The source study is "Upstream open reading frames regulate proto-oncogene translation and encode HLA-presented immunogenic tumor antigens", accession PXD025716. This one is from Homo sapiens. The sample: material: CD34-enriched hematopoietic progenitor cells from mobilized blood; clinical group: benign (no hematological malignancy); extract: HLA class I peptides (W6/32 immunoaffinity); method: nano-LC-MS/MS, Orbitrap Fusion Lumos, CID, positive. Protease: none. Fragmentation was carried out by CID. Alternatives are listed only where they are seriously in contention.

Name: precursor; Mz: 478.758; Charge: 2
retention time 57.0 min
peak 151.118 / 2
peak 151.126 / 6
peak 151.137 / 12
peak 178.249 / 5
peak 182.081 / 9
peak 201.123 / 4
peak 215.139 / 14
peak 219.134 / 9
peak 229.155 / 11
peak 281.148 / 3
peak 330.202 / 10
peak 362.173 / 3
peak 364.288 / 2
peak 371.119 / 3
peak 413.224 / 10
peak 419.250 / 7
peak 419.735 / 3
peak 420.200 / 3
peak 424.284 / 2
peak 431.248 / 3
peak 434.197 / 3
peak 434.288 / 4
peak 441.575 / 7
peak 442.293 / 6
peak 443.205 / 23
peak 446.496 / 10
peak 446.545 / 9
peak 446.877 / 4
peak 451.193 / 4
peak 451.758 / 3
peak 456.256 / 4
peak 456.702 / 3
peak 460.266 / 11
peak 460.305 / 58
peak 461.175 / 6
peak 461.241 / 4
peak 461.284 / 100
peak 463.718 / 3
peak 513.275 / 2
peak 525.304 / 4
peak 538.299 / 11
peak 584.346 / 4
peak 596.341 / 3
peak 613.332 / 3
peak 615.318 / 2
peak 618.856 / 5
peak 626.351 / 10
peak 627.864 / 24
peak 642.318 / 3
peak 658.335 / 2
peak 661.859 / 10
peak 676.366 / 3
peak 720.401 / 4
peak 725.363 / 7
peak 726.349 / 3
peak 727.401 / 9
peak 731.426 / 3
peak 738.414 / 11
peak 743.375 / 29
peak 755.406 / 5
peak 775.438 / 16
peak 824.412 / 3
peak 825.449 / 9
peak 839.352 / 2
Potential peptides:
1. SLIFSQVY	toss-up, 60%
2. SLSALGFVY	long shot, 20%
3. something else	long shot, 20%
The evidence is split between these peptides.
Neutral mass: 955.501 Da
Annotated peaks for the first candidate: [(461.28, "b4"), (775.44, "b7"), (182.08, "y1"), (201.12, "b2"), (281.15, "y2"), (676.37, "b6")]